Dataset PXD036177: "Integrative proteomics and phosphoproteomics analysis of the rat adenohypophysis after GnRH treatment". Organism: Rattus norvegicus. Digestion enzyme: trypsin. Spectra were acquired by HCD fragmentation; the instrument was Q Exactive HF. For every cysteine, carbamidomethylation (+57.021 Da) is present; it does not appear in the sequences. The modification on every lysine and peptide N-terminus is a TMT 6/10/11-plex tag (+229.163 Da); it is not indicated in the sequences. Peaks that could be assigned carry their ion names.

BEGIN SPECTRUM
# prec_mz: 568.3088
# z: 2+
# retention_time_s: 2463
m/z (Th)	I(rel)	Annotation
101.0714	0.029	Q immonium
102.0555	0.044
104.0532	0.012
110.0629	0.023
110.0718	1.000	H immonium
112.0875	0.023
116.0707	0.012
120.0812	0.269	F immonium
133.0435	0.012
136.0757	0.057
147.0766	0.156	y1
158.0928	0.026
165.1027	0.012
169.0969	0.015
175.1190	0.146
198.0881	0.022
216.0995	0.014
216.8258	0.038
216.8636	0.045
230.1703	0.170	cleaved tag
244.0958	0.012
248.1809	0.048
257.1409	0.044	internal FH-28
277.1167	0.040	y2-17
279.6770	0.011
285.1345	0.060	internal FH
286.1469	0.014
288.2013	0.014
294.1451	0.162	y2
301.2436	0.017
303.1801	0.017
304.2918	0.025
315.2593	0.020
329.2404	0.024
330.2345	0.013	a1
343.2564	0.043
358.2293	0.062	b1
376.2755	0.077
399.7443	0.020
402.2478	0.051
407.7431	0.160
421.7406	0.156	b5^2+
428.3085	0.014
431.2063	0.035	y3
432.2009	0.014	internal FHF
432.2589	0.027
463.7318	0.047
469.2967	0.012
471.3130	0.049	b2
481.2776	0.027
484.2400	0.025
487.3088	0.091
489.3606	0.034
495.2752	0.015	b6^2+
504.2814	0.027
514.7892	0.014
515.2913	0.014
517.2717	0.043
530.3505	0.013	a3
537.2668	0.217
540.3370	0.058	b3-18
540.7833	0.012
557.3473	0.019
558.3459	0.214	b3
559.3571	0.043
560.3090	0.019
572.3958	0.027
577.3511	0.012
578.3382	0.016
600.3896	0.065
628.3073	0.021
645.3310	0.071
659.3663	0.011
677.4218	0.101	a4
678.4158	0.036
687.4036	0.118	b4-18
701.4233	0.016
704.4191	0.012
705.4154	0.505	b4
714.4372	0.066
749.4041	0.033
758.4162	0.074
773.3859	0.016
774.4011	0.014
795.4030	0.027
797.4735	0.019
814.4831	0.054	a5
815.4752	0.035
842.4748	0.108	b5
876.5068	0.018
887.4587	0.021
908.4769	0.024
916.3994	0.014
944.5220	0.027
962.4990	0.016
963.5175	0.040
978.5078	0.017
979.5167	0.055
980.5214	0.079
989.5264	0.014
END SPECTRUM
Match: QLSFHFQ (0.99)
Modifications: only the fixed ones
Elemental formula: C51[13C]4H79N12[15N]O13
Calculated monoisotopic mass: 1134.6025 Da
Precursor mass error: +0.5 ppm
Share of listed intensity explained: 57%
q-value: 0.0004
Protein match: Tryptophan--tRNA ligase, cytoplasmic (Wars1, Q6P7B0)
Location: 469-475
Organism: Rattus norvegicus
Order taken from the database: none